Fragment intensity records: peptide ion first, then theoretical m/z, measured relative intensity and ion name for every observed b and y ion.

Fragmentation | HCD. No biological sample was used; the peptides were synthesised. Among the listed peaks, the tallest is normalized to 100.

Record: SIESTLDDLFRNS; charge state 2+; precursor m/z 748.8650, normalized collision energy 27
201.123	100	b2
330.166	55	b3
417.198	15	b4
490.246	7	y8++
518.246	8	b5
631.330	5	b6
648.807	5	y11++
746.357	9	b7
751.373	52	y6
866.400	91	y7
979.484	59	y8
1080.532	30	y9
1167.564	62	y10
1296.607	56	y11

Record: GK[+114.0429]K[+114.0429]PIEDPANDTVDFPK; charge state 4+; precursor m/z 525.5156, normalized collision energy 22
147.113	3	y1
244.166	21	y2
253.634	2	y4++
271.656	8	b3++
300.167	8	b2
303.168	10	y5++
320.182	2	b4++
353.692	8	y6++
365.193	2	b8+++
376.724	17	b5++
391.234	13	y3
411.206	5	y7++
426.886	5	b10+++
441.246	15	b6++
465.228	10	b11+++
468.227	5	y8++
498.759	22	b7++
498.911	8	b12+++
506.261	100	y4
542.305	29	b3
547.285	18	b8++
552.272	8	y10++
582.804	52	b9++
605.329	98	y5
609.786	3	y11++
639.826	37	b10++
681.344	3	y16+++
697.339	66	b11++
706.377	32	y6
747.863	42	b12++
752.441	6	b5
779.375	4	y14++
821.404	17	y7
854.910	2	b14++
881.484	7	b6
935.447	11	y8
996.511	7	b7

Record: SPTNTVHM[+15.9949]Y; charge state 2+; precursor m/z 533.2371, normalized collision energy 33
182.081	10	y1
185.092	66	b2
286.140	15	b3
329.117	47	y2
369.182	24	b7++
390.671	3	y6++
400.183	19	b4
441.195	3	y7++
442.700	14	b8++
466.175	100	y3
489.721	84	y8++
501.230	31	b5
565.244	24	y4
600.299	7	b6
666.292	34	y5
737.358	11	b7
780.334	50	y6
881.382	75	y7
978.435	4	y8

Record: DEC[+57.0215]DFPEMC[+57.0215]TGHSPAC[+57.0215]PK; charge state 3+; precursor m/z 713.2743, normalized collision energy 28
147.113	2	y1
244.166	13	y2
245.077	14	b2
404.196	3	y3
405.107	7	b3
520.134	11	b4
557.742	2	y10++
572.286	7	y5
623.262	8	y11++
659.318	6	y6
667.203	3	b5
687.784	6	y12++
736.310	100	y13++
796.377	2	y7
809.844	31	y14++
853.398	4	y8
867.358	20	y15++
947.373	17	y16++
954.446	4	y9
1114.477	4	y10
1245.517	3	y11

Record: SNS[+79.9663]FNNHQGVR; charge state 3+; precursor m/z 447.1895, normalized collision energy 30
175.119	48	y1
202.082	41	b2
274.187	6	y2
298.667	33	y5++
331.209	90	y3
355.688	17	y6++
369.081	8	b3
412.710	73	y7++
459.267	100	y4
486.244	61	y8++
596.326	36	y5
710.369	25	y6
824.412	17	y7

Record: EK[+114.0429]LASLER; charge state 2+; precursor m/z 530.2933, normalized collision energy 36
175.119	17	y1
304.162	7	y2
372.188	6	b2
417.246	10	y3
465.772	2	y7++
485.272	3	b3
504.278	42	y4
575.315	86	y5
688.399	100	y6
930.537	2	y7

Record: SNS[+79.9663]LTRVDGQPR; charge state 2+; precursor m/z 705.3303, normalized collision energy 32
175.119	10	y1
202.082	7	b2
272.172	15	y2
414.228	12	y7++
457.252	100	y4
464.752	16	y8++
521.294	33	y9++
572.279	14	y5
671.347	23	y6
739.313	3	b6
953.409	14	b8
1138.489	8	b10

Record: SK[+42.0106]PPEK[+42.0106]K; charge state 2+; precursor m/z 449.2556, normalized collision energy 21
258.145	64	b2
317.218	1	y2
320.687	10	y5++
355.198	1	b3
543.314	3	y4
640.366	100	y5

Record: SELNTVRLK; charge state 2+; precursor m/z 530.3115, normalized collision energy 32
147.113	7	y1
217.082	100	b2
260.197	4	y2
330.166	11	b3
365.732	8	y6++
400.717	2	b7++
416.298	13	y3
422.274	43	y7++
444.209	3	b4
486.795	6	y8++
515.366	21	y4
545.257	2	b5
616.414	41	y5
730.457	86	y6
800.426	6	b7
843.541	58	y7
913.510	4	b8
972.584	1	y8